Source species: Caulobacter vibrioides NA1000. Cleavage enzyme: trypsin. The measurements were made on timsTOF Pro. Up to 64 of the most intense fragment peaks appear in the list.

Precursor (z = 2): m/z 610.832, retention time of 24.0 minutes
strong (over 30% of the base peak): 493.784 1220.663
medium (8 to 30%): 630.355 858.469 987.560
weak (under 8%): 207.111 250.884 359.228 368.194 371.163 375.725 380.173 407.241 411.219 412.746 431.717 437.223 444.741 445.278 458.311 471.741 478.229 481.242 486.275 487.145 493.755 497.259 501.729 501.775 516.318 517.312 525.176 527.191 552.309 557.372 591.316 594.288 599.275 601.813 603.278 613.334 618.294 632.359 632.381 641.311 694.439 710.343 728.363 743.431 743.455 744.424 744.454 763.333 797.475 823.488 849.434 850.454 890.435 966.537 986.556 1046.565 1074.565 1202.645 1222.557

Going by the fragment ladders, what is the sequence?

Neutral mass 1219.649 Da (precursor m/z 610.832, 2+).

Starting from water plus a proton (19.018), the y series reads from the C-terminus:
y 445.278: +426.260 = a gap of unknown composition
y 516.318: +71.040 = A
y 630.355: +114.037 = N
y 743.431: +113.076 = L/I
y 858.469: +115.038 = D
y 986.556: +128.087 = K
Spacing between the final y ion and MH+: 234.10 = a gap that may be A + Y, or F + S, or H + P (this step gives no order)

b series, read from the N-terminus, beginning at a proton (1.007):
b 478.229: +477.222 = a gap of unknown composition
b 591.316: +113.087 = L/I
b 890.435: +299.119 = a gap of unknown composition
b 1074.565: +184.130 = a gap that may be A + L/I (this step gives no order)
MH+ - H2O - last b ion: 128.08 = K

Between the cleavages of b 890.435 and y 445.278, by the precursor mass: 114.05 = N

The steps fix <gap 234.10>KDLNAN<gap 184.130>K, where a mass stands for residues that they leave open. L = Leu or Ile.

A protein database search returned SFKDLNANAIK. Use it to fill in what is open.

SF weighs 234.100, for the gap of 234.10.
AI weighs 184.121, for the gap of 184.130.
Whole peptide: calculated 1219.656 Da, measured 1219.649.

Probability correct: 99%
Ions assigned: [(207.111, "a2"), (445.278, "y4"), (478.229, "b4"), (481.242, "b9^2"), (493.784, "y9^2"), (516.318, "y5"), (591.316, "b5"), (613.334, "y6-NH3"), (630.355, "y6"), (743.431, "y7"), (858.469, "y8"), (890.435, "b8"), (986.556, "y9"), (1046.565, "a10"), (1074.565, "b10"), (1220.663, "precursor")]